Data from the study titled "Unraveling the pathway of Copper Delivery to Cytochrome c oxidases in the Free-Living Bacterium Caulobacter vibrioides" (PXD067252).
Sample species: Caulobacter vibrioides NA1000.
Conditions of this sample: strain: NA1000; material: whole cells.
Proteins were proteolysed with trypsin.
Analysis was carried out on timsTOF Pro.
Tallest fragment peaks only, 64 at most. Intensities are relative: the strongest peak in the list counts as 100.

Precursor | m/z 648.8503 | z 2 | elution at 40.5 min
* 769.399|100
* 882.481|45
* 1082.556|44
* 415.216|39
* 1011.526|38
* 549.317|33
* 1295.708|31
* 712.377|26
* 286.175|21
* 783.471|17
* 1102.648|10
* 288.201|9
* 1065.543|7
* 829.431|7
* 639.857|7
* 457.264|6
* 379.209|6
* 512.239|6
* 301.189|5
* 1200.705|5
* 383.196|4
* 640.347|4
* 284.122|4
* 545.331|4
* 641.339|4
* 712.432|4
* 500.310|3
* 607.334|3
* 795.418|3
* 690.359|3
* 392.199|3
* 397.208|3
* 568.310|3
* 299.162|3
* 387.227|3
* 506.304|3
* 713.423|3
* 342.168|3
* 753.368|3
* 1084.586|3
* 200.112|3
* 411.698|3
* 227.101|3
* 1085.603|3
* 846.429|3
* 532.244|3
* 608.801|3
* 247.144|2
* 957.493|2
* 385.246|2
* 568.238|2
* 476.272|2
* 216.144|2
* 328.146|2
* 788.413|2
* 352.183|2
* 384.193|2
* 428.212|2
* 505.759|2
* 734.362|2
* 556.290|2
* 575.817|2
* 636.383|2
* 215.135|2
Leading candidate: TLAEIGYGLGFR
How sure: 99%
Runners-up: none close
Modified residues: none; Formula: C60H93N15O17; Theoretical neutral mass: 1295.6874 Da; Backbone bonds with an ion: 7 of 11; Organism: Caulobacter vibrioides; Order not shown by the fragments: T1-L2, G8-L9, G10-R12
Explained peaks: 215.135 -> b(2), 286.175 -> b(3), 379.209 -> y(3), 397.208 -> b(4)-H2O, 415.216 -> b(4), 549.317 -> y(5), 639.857 -> precursor-H2O 2+, 640.347 -> precursor-NH3 2+, 712.377 -> y(6), 769.399 -> y(7), 882.481 -> y(8), 957.493 -> b(10)-H2O, 1011.526 -> y(9), 1065.543 -> y(10)-NH3, 1082.556 -> y(10)